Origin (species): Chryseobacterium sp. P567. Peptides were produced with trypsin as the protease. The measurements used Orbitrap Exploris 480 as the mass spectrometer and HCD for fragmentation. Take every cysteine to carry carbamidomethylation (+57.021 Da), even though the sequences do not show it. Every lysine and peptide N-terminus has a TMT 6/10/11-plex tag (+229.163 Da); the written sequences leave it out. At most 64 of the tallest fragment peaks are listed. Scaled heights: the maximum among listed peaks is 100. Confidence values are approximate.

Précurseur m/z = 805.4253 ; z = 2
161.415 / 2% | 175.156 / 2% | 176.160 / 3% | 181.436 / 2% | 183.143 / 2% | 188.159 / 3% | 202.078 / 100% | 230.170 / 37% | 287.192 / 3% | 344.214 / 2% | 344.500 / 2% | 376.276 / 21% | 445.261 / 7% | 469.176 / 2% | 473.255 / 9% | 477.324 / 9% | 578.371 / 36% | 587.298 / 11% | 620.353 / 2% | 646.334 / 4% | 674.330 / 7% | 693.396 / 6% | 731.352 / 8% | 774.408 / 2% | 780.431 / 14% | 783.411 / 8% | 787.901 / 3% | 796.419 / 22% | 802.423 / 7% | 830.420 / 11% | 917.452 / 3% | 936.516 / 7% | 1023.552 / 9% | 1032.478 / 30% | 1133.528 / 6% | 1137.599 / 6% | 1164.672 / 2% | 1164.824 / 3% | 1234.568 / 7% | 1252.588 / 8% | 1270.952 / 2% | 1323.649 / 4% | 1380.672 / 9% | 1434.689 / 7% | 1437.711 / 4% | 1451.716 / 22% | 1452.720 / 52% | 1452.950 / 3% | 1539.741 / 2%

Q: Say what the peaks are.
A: 230.170 cleaved tag | 287.192 b1 | 344.214 b2 | 376.276 y1 | 445.261 a3 | 473.255 b3 | 477.324 y2 | 578.371 y3 | 587.298 b4 | 646.334 a5 | 674.330 b5 | 693.396 y4 | 731.352 b6 | 780.431 y5 | 796.419 p-H2O++ | 802.423 a7 | 830.420 b7 | 917.452 b8 | 936.516 y7 | 1023.552 y8 | 1032.478 b9 | 1133.528 b10 | 1137.599 y9 | 1234.568 b11 | 1323.649 y11

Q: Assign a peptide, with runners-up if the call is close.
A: GGENSGVSDTTK, probability 0.99

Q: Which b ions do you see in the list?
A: b1, b2, b3, b4, b5, b6, b7, b8, b9, b10 and b11.

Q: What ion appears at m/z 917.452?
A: m/z 917.452, ion b8, the first 8 residues (GGENSGVS), charge 1+.

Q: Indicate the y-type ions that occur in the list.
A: y1, y2, y3, y4, y5, y7, y8, y9 and y11.

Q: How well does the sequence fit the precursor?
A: With a calculated m/z of 805.4253, the error comes to 0.0 ppm.